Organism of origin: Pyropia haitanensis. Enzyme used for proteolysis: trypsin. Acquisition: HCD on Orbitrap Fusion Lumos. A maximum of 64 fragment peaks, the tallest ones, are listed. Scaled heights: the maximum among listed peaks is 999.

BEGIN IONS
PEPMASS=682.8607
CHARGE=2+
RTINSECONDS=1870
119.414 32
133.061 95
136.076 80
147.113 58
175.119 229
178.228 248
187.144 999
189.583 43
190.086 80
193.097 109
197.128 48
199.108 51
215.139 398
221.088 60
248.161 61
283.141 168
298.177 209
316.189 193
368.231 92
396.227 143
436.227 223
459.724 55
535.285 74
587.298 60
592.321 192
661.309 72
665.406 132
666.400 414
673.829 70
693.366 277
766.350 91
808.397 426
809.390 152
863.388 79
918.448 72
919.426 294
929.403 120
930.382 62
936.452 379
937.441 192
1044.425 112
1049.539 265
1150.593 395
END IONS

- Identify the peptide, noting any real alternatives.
  TLTLQDTGVGMTK (very strong, 99%)

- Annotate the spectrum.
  [(187.144, "a(2)+"), (808.397, "y(8)+"), (215.139, "b(2)+"), (1150.593, "y(11)+"), (936.452, "y(9)+"), (919.426, "y(9)-NH3+"), (693.366, "y(7)+"), (1049.539, "y(10)+"), (436.227, "y(4)+"), (298.177, "b(3)-H2O+"), (316.189, "b(3)+"), (592.321, "y(6)+"), (535.285, "y(5)+"), (918.448, "y(9)-H2O+"), (248.161, "y(2)+"), (147.113, "y(1)+"), (459.724, "y(9)-H2O++"), (197.128, "b(2)-H2O+")]

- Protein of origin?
  Putative heat shock protein 90 (D2Y441, Pyropia yezoensis), residues 97 to 109; the same sequence is also encoded elsewhere (other genes: 2).

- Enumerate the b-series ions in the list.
  b2 and b3.

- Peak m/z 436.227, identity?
  The peak at m/z 436.227 is the ion y(4)+, which here means the last 4 residues (GMTK), charge 1+.